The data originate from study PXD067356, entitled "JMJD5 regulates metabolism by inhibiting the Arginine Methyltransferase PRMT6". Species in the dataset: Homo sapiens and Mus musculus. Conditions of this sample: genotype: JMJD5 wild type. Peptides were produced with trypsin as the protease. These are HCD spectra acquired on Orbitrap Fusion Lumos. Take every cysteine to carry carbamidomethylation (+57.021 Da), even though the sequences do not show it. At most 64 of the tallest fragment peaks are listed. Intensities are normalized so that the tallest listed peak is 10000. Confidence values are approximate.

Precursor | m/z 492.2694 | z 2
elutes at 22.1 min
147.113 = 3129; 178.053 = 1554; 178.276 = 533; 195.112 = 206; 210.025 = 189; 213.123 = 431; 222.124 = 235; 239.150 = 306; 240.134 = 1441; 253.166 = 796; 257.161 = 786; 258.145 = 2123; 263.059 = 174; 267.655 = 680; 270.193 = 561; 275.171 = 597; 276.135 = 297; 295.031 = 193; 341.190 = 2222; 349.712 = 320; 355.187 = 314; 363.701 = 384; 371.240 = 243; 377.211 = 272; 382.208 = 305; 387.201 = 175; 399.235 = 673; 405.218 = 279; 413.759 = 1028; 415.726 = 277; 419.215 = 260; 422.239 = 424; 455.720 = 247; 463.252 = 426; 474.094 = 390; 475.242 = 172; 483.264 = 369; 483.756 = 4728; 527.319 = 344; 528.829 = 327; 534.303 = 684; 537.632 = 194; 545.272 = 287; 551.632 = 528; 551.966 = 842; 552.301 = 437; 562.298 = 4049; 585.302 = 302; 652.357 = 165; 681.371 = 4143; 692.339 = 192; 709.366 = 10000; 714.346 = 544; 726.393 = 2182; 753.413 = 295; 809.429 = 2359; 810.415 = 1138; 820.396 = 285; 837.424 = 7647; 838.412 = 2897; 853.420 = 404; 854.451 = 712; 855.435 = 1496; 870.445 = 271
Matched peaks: 147.11 y1, 253.17 b2-NH3, 257.16 y2-H2O, 258.15 y2-NH3, 270.19 b2, 275.17 y2, 276.14 int FQ, 355.19 b5 2+, 371.24 a3, 382.21 b3-NH3, 399.24 b3, 419.22 b6 2+, 422.24 y3, 483.26 parent-H2O 2+, 483.76 parent-NH3 2+, 534.30 a4, 545.27 b4-NH3, 562.30 b4, 585.30 y4, 681.37 a5, 692.34 b5-NH3, 709.37 b5, 714.35 y5, 809.43 a6, 820.40 b6-NH3, 837.42 b6, 853.42 y6-NH3, 870.45 y6
Assignment: IREYFQK
Confidence in the match: 99%
Chemical formula: C46H70N12O12
Theoretical neutral mass: 982.5236 Da
Error: +0.6 ppm
Backbone bonds with an ion: 6 of 6
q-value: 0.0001
From protein: Spindle and kinetochore-associated protein 3 (SKA3, Q8IX90)
Residues whose order the peaks leave open: none